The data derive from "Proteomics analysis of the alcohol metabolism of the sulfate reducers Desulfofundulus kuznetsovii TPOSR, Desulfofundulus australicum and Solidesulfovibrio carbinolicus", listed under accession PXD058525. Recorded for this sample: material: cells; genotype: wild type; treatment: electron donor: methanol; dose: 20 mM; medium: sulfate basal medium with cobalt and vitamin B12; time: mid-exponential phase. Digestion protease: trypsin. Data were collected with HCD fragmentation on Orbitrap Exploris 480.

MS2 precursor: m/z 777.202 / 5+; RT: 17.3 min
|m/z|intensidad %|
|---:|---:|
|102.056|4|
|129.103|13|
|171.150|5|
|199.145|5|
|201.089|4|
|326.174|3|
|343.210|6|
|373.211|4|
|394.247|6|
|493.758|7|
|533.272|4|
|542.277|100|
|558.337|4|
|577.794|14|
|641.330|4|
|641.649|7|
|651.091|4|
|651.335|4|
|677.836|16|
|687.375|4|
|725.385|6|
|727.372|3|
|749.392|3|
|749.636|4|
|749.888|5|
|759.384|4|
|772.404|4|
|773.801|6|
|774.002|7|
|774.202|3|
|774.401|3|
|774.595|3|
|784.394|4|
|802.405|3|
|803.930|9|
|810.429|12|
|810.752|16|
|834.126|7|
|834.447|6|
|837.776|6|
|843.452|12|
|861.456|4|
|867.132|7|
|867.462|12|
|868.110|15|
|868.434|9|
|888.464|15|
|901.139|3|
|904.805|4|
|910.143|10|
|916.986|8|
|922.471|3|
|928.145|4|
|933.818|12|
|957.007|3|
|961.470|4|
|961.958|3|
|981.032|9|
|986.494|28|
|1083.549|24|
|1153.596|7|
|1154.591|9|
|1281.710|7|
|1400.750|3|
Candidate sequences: {"VVFERQEPPAKPVEPEKPDAANVAEAPPSDESKPAR": "very strong"}
Formula: C170H269N47O57; Calculated mass: 3880.9595 Da; Share of listed intensity explained: 74%; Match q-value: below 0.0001; Measured neutral mass: 3880.974 Da; Order not shown by the fragments: F3-E7, P8-A10, P12-E14, P15-E16, P18-A21, P28-S29, S32-K33, P34-R36
Annotation:
102.056: imm(E)
171.150: a(2)
199.145: b(2)
201.089: int(AE)
326.174: int(PVE)
343.210: y(3)
394.247: int(PPAK)
493.758: y(9)++
533.272: b(9)-NH3++
542.277: y(10)++
558.337: y(5)
577.794: y(11)++
677.836: y(13)++
687.375: y(6)
727.372: y(14)++
759.384: y(22)+++
772.404: b(21)+++
773.801: parent-NH3^5
774.002: parent-NH3^5 13C
774.202: parent-NH3^5 13C2
774.401: parent-NH3^5 13C3
784.394: y(15)++
802.405: y(7)
803.930: b(14)++
810.429: b(22)+++
843.452: b(23)+++
867.132: b(24)+++
867.462: b(24)+++ 13C
888.464: b(7)
910.143: b(25)+++
916.986: b(16)++
933.818: b(26)+++
961.470: y(19)++
981.032: b(17)++
986.494: y(9)
1083.549: y(10)
1153.596: b(10)
1154.591: y(11)
1281.710: b(11)